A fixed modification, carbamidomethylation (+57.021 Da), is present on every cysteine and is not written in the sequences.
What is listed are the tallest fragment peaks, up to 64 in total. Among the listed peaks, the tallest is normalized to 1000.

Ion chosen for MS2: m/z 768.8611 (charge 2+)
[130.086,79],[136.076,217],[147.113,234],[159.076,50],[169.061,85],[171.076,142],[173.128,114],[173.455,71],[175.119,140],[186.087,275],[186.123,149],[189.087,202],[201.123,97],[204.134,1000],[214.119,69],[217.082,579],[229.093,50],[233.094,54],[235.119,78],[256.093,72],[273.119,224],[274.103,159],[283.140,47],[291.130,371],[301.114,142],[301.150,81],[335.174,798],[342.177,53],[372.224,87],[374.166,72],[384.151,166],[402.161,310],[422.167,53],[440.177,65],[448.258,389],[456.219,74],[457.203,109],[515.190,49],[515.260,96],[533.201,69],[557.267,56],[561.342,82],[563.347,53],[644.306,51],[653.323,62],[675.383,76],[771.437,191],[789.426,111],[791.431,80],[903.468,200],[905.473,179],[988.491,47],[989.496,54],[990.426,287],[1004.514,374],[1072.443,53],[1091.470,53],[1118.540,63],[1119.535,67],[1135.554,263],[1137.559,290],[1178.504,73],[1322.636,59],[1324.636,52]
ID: TDGQMTNNNLLMGK
ID confidence: 99%
Modified residues: none
Molecular formula: C61H105N19O23S2
Theoretical neutral mass: 1535.7072 Da
Error: +0.3 ppm
Matched intensity: 62%
Protein: Iron-sulfur cluster assembly protein SufD (sufD, P77689)
Protein positions: 326-339
Organism: Escherichia coli
Peak identities: 130.086 (y1-17), 147.113 (y1), 186.087 (internal GQ), 186.123 (y2-18), 189.087 (a2), 204.134 (y2), 217.082 (b2), 229.093 (internal NN), 233.094 (internal MT), 256.093 (b3-18), 274.103 (b3), 301.114 (internal DGQ), 335.174 (y3), 342.177 (internal NNL), 374.166 (a4), 384.151 (b4-18), 402.161 (b4), 448.258 (y4), 456.219 (internal NNNL), 515.190 (b5-18), 533.201 (b5), 561.342 (y5), 675.383 (y6), 789.426 (y7), 903.468 (y8), 1004.514 (y9), 1072.443 (b10-17), 1118.540 (y10-17), 1119.535 (y10-17 iso1), 1135.554 (y10)

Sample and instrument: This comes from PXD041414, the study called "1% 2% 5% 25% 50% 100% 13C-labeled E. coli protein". Sample species: Escherichia coli. Conditions of this sample: material: cells; medium: M9 minimal medium with glucose; extract: TCA-acetone protein extract, FASP tryptic digest; treatment: 13C-glucose labelling; dose: 5% 13C atom abundance. Proteins were proteolysed with trypsin. Instrument: Orbitrap Fusion; fragmentation: HCD.